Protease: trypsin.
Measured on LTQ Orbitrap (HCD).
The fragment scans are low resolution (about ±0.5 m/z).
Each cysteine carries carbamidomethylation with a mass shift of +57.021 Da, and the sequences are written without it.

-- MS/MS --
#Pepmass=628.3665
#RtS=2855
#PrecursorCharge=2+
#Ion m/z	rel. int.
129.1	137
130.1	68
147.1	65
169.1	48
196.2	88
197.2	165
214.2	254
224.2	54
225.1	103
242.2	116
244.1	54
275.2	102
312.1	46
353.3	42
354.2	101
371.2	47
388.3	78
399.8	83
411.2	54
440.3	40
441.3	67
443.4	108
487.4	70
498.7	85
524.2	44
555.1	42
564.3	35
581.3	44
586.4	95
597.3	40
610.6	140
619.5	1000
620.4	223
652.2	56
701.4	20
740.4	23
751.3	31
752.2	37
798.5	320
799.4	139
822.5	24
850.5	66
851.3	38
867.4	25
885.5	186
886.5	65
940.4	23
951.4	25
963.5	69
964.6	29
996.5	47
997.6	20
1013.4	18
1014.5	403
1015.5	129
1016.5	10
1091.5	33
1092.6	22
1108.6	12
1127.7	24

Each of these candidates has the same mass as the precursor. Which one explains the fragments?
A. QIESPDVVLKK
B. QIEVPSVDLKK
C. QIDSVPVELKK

Answer: A
Matched b and y ions: 16 for A, 11 for B and 8 for C.

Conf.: secure
Peak identities: 129.1 is y1-H2O, 147.1 is y1, 214.2 is a2, 224.2 is b2-H2O, 225.1 is b2-NH3, 242.2 is b2, 275.2 is y2, 353.3 is b3-H2O, 354.2 is b3-NH3, 388.3 is y3, 399.8 is y7²⁺, 440.3 is b4-H2O, 441.3 is b4-NH3, 443.4 is y8²⁺, 487.4 is y4, 586.4 is y5, 619.5 is p-H2O²⁺, 652.2 is b6-H2O, 701.4 is y6, 751.3 is b7-H2O, 798.5 is y7, 799.4 is y7 iso1, 850.5 is b8-H2O, 885.5 is y8, 886.5 is y8 iso1, 963.5 is b9-H2O, 996.5 is y9-H2O, 1014.5 is y9, 1015.5 is y9 iso1, 1091.5 is b10-H2O, 1127.7 is y10